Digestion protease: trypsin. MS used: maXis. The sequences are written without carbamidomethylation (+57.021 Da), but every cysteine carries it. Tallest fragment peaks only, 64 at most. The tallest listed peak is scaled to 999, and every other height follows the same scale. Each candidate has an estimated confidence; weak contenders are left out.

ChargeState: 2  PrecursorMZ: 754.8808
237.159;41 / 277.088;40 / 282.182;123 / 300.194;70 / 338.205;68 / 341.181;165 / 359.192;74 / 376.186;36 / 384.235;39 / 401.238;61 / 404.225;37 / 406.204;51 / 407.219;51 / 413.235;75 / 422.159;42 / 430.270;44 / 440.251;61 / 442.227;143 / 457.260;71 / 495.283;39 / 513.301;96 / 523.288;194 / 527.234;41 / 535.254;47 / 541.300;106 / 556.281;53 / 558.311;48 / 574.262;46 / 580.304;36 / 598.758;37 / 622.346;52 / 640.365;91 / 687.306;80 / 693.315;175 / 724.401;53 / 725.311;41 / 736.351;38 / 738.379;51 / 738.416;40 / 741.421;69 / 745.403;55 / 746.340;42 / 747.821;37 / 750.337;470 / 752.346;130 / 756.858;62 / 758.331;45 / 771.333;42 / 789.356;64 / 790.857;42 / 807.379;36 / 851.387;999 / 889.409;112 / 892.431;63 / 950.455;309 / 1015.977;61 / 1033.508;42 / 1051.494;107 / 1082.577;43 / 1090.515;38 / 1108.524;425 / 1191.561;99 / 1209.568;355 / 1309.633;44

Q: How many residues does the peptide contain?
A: 16 amino acid residues.

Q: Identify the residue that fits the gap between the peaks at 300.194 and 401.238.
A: The match is threonine (T): gap 101.044, residue mass 101.048.

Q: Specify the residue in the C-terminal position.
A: Arginine, i.e. R.

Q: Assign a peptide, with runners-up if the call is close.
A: VTVTGTVTGGTEGSSR
Confidence: firm, 99%

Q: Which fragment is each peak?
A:
ion	m/z
b3-H2O	282.182
b3	300.194
internal-TVTG	359.192
b4	401.238
y4	406.204
b5-H2O	440.251
y5	535.254
b6-H2O	541.300
b7-H2O	640.365
y7	693.315
b8-H2O	741.421
y8	750.337
y9	851.387
y10	950.455
y11	1051.494
y12-H2O	1090.515
y12	1108.524
y13-H2O	1191.561
y13	1209.568

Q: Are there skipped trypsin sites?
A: Missed cleavages: none.